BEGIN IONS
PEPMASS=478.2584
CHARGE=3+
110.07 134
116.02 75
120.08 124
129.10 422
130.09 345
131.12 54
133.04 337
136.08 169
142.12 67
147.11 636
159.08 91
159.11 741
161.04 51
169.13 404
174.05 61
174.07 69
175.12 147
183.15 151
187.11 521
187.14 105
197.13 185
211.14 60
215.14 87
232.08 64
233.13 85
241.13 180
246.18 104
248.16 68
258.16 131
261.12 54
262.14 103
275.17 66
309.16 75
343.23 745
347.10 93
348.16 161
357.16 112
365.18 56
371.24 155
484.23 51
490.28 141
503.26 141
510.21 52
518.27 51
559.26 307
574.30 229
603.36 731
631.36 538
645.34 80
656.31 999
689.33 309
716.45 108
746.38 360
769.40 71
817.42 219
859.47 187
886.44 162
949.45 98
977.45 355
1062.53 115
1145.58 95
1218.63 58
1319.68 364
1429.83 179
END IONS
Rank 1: ITRPYLDAC[Carbamidomethyl]PVK (almost certain)
Formula: C64H105N17O18S | Calculated monoisotopic mass: 1431.7544 Da | Precursor mass error: -0.7 ppm | Matched intensity: 47% | Bonds covered: 10 of 11 | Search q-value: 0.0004 | Measured neutral mass: 1431.753 Da
Marked peaks:
m/z 129.10: y1-H2O
m/z 130.09: y1-NH3
m/z 133.04: imm(C(cam))
m/z 136.08: imm(Y)
m/z 147.11: y1
m/z 187.14: a2
m/z 197.13: b2-H2O
m/z 215.14: b2
m/z 246.18: y2
m/z 343.23: y3
m/z 347.10: int. DAC[Carbamidomethyl]
m/z 357.16: int. C[Carbamidomethyl]PV
m/z 371.24: b3
m/z 503.26: y4
m/z 518.27: int. TRPY
m/z 574.30: y5
m/z 603.36: a5
m/z 631.36: b5
m/z 689.33: y6
m/z 859.47: b7
m/z 1062.53: y9
m/z 1218.63: y10
m/z 1319.68: y11

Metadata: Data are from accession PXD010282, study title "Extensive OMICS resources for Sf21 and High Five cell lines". Organisms in this study: Spodoptera frugiperda and Trichoplusia ni. Sample details: strain: Sf21; material: cells; extract: tryptic peptides, high pH reversed-phase prefractionated; method: MaxQuant Andromeda peak list, HCD FTMS. Protein cleavage by trypsin. The peak lists were processed by MaxQuant, which moves fragments of known charge to their 1+ m/z.